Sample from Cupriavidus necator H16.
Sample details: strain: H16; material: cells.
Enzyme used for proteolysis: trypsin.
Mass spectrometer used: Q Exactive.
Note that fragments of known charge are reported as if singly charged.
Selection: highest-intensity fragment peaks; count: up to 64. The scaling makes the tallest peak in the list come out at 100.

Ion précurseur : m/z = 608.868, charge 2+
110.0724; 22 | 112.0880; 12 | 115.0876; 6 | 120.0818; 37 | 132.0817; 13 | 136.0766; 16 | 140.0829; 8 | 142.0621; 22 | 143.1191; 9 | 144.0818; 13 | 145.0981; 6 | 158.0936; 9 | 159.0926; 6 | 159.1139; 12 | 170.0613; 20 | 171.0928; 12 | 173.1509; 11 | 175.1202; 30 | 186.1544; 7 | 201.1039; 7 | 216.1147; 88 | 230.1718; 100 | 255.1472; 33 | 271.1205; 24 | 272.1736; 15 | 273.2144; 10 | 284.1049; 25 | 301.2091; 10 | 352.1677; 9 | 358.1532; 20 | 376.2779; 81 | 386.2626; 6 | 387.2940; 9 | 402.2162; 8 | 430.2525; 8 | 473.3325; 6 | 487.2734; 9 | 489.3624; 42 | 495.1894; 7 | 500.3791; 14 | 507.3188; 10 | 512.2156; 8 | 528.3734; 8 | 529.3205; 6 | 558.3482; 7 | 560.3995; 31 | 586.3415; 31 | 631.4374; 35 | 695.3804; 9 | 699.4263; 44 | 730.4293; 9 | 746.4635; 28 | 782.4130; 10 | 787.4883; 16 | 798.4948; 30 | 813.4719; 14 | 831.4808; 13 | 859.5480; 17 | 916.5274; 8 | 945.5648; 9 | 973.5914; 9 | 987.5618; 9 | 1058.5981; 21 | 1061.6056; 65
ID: [+229.1629]-AQ[+0.9840]GVLVFPR (0.99)
Calculated mass: 1215.7178 Da
Backbone bonds with an ion: 8 of 8
From protein: Ysc84 actin-binding domain-containing protein (H16_A0495, Q0KEC6)
Position in protein: 68-76
Organism: Cupriavidus necator
Order not fixed by the main ion series: none
Fragment matches:
110.0724; 22 ? | 112.0880; 12 imm(R-NH3) | 115.0876; 6 ? | 120.0818; 37 imm(F) | 132.0817; 13 ? | 136.0766; 16 ? | 140.0829; 8 ? | 142.0621; 22 ? | 143.1191; 9 ? | 144.0818; 13 ? | 145.0981; 6 ? | 158.0936; 9 y1-NH3 | 159.0926; 6 ? | 159.1139; 12 ? | 170.0613; 20 ? | 171.0928; 12 ? | 173.1509; 11 ? | 175.1202; 30 y1 | 186.1544; 7 ? | 201.1039; 7 ? | 216.1147; 88 ? | 230.1718; 100 cleaved tag | 255.1472; 33 y2-NH3 | 271.1205; 24 ? | 272.1736; 15 y2 | 273.2144; 10 a1 | 284.1049; 25 ? | 301.2091; 10 b1 | 352.1677; 9 ? | 358.1532; 20 ? | 376.2779; 81 ? | 386.2626; 6 ? | 387.2940; 9 ? | 402.2162; 8 y3-NH3 | 430.2525; 8 b2 | 473.3325; 6 ? | 487.2734; 9 b3 | 489.3624; 42 ? | 495.1894; 7 ? | 500.3791; 14 ? | 507.3188; 10 ? | 512.2156; 8 ? | 528.3734; 8 ? | 529.3205; 6 ? | 558.3482; 7 a4 | 560.3995; 31 ? | 586.3415; 31 b4 | 631.4374; 35 ? | 695.3804; 9 ? | 699.4263; 44 b5 | 730.4293; 9 ? | 746.4635; 28 ? | 782.4130; 10 ? | 787.4883; 16 y7 | 798.4948; 30 b6 | 813.4719; 14 ? | 831.4808; 13 ? | 859.5480; 17 ? | 916.5274; 8 y8 | 945.5648; 9 b7 | 973.5914; 9 ? | 987.5618; 9 ? | 1058.5981; 21 ? | 1061.6056; 65 ?